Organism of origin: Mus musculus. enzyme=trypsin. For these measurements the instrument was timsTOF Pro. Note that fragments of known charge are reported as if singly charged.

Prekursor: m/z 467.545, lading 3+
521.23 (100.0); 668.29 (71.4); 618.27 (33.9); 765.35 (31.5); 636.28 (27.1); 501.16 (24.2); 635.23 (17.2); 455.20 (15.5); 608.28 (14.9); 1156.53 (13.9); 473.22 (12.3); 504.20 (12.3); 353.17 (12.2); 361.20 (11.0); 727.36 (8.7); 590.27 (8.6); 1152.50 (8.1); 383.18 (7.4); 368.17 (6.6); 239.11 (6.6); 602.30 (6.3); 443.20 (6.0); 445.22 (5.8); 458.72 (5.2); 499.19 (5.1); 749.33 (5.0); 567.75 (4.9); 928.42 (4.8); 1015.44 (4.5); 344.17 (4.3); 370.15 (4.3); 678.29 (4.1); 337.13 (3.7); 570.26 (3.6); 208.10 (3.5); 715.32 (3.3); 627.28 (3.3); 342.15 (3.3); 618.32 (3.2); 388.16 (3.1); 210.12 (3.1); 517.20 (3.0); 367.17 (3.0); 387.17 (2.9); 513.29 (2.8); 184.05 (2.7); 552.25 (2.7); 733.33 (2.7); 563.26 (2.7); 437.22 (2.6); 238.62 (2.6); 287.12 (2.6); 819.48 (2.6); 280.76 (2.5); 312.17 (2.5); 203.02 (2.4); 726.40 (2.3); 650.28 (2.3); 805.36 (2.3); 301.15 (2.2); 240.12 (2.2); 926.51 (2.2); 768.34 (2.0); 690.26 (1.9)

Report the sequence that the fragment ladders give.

The 3+ precursor ion, m/z 467.545, has neutral mass 1399.613 Da.

y series, C-terminal residue first, counted from water plus a proton (19.018):
y2 361.20: +342.18 = a gap (could be R + W, in either order)
y3 521.23: +160.03 = C(+57.02)
y4 668.29: +147.06 = F
y5 765.35: +97.06 = P
y6 928.42: +163.07 = Y
y7 1015.44: +87.02 = S
y8 1152.50: +137.06 = H
From the final y ion to the whole peptide (MH+): 248.12 = a gap (could be F + T, in either order)

With a proton (1.007) as the starting point, the b ladder from the N-terminus reads:
b 473.22: +472.21 = a gap, not read here
b 636.28: +163.06 = Y
b 733.33: +97.05 = P

These singly charged ions give only part of the sequence: [gap 248.12]HSYPFC[+57.0215][gap 342.18].

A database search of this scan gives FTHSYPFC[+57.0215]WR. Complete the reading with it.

FT accounts for the 248.12 gap (calc. 248.116).
WR accounts for the 342.18 gap (calc. 342.180).
The whole peptide comes to 1399.613 Da, against 1399.613 measured.

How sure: 99%
Annotation: int TH = 239.11 | y2-NH3 = 344.17 | y2 = 361.20 | b6++ = 367.17 | b3-H2O = 368.17 | int HSY-H2O = 370.15 | y5++ = 383.18 | int HSY = 388.16 | a4 = 445.22 | b4-H2O = 455.20 | b4 = 473.22 | y3-NH3 = 504.20 | y3 = 521.23 | y8-H2O++ = 567.75 | a5 = 608.28 | b5-H2O = 618.27 | y9++ = 627.28 | b5 = 636.28 | y4 = 668.29 | b6-H2O = 715.32 | b6 = 733.33 | y5 = 765.35 | y6 = 928.42 | y7 = 1015.44 | y8 = 1152.50